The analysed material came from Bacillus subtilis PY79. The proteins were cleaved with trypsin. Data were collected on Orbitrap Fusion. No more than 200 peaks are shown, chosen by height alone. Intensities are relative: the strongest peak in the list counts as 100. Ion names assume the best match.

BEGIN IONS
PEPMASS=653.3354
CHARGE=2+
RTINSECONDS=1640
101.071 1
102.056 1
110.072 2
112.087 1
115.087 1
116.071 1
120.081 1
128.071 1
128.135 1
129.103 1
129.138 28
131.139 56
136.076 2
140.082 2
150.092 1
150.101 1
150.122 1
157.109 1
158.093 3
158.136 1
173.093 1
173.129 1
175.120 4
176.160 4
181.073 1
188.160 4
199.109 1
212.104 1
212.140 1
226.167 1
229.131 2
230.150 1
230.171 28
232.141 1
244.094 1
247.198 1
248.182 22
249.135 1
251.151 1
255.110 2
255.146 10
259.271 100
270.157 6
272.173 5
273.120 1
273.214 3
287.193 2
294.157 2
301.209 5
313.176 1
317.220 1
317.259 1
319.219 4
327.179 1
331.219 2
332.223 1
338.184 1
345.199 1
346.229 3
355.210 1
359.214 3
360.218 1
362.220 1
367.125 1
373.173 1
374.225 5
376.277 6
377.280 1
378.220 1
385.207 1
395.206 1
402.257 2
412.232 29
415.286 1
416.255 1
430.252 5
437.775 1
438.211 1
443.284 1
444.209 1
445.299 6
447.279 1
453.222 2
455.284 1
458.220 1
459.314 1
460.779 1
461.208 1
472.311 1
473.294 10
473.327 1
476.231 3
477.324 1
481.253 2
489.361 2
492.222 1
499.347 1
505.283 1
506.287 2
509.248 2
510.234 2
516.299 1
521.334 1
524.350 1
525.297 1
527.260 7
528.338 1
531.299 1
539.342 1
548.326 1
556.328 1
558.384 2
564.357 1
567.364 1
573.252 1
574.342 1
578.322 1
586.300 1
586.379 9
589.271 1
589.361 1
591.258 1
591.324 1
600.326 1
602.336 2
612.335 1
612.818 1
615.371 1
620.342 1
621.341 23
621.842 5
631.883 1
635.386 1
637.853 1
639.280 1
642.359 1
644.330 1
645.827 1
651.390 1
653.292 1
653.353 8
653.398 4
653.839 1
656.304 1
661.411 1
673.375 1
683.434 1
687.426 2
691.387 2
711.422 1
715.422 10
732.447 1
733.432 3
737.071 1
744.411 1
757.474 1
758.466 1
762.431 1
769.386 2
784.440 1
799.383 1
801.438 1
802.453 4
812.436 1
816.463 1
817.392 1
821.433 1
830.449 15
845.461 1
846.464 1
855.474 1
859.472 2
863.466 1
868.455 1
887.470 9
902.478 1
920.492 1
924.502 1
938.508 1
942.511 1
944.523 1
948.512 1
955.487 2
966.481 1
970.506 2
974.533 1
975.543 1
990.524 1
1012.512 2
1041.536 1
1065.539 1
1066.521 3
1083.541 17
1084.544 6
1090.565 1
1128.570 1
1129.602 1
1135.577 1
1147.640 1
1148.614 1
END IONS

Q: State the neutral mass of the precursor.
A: 1304.656 Da, the result of (m/z minus 1.00728) times 2.

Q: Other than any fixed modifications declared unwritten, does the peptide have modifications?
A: Yes, this peptide has a TMT 6/10/11-plex tag on the N-terminus, deamidation on N6 and oxidation on M8.

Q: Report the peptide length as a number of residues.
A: Peptide length = 10 residues.

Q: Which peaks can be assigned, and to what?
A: y1 +R 175.120 | y2 +P 272.173 | y4 +GM[+15.9949] 476.231 | y5 +N[+0.9840] 591.258 | b1 +[+229.1629]-G 287.193 | b2 +S 374.225 | b3 +V 473.294 | b4 +L 586.379 | b5 +E 715.422 | b6 +N[+0.9840] 830.449 | b7 +G 887.470 | y1-H2O 157.109 | y1-NH3 158.093 | y2-NH3 255.146 | y3-CH4SO 355.210 | y4-CH4SO 412.232 | y5-CH4SO 527.260 | y6-CH4SO 656.304 | y7-CH4SO 769.386 | y8-CH4SO 868.455 | y8-NH3++ 458.220 | y9-CH4SO 955.487 | b3-H2O 455.284 | b6-H2O 812.436 | b8-CH4SO 970.506 | a2 346.229 | a3 445.299 | a4 558.384 | a5 687.426 | a6 802.453 | a7 859.472 | p-CH4SO++ 621.341 | p-H2O++ 644.330 | immonium E 102.056 | immonium R-NH3 112.087 | whole tag 230.171 | reporter ion 128.135 | reporter ion 129.138 | reporter ion 131.139 | p-CH4SO++ iso1 621.842

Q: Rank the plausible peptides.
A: [+229.1629]-GSVLEN[+0.9840]GM[+15.9949]PR
ID confidence: very high, 99%

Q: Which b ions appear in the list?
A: b1, b2, b3, b4, b5, b6 and b7.

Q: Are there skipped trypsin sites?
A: No missed sites.